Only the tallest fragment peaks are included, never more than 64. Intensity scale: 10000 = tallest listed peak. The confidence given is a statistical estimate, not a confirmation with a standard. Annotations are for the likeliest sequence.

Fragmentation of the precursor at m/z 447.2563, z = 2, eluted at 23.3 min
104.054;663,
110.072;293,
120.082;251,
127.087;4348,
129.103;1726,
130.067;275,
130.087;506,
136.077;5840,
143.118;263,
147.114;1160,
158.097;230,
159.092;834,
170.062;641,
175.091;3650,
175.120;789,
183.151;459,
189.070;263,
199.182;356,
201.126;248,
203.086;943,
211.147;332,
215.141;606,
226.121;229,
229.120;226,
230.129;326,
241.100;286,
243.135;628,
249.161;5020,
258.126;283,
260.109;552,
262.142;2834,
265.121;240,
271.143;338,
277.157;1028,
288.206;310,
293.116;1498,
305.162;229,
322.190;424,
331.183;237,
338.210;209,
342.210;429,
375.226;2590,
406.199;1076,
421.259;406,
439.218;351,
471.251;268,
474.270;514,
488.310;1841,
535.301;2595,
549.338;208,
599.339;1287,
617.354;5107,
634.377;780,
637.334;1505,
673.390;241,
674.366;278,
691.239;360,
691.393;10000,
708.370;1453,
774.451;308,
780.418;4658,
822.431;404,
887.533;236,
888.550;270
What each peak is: y(1) +K at 147.114 | y(2) +D at 262.142 | y(3) +L at 375.226 | y(4) +I at 488.310 | y(5) +E at 617.354 | y(6) +Y at 780.418 | b(2) +LY at 277.157 | b(3) +E at 406.199 | y(1)-H2O at 129.103 | y(1)-NH3 at 130.087 | y(5)-H2O at 599.339 | a(2) at 249.161 | internal LD-CO at 201.126 | internal EI-CO at 215.141 | internal LD at 229.120 | internal EI at 243.135 | internal YE-CO at 265.121 | internal YE at 293.116 | internal EILD at 471.251 | Imm-Y at 136.077
First choice: LYEILDK
P(correct): 99%
Calculated mass: 892.4906 Da
Error: +8.3 ppm
Intensity explained: 50%
Backbone bonds with an ion: 6 of 6
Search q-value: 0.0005
Protein match: NADH-quinone oxidoreductase subunit F (C3Y92_00835, A0A4P6HFD4)
Location: 361-367
Neutral mass: 892.498 Da
Stretches of unproven order: none
Likely also present: AMGVNVFR/2 at m/z 447.24, with y(1) at 175.120 | b(2) at 203.086 | b(3) at 260.109 | y(2) at 322.190 | y(3) at 421.259 | y(4) at 535.301 | y(6) at 691.393 | y(7) at 822.431

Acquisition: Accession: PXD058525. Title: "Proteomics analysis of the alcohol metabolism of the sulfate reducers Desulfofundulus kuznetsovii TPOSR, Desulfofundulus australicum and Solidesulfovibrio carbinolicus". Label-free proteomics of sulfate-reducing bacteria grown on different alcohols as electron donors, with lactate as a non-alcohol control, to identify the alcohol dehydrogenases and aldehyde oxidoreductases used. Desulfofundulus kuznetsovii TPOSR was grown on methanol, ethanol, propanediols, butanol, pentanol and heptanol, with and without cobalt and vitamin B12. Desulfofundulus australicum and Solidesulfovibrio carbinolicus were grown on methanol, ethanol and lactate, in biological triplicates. Sample details: material: cells; genotype: wild type; treatment: electron donor: ethanol; dose: 20 mM; medium: sulfate basal medium with cobalt and vitamin B12; time: mid-exponential phase. Protease for the digest: trypsin. Fragment spectra were generated by HCD and measured on Orbitrap Exploris 480.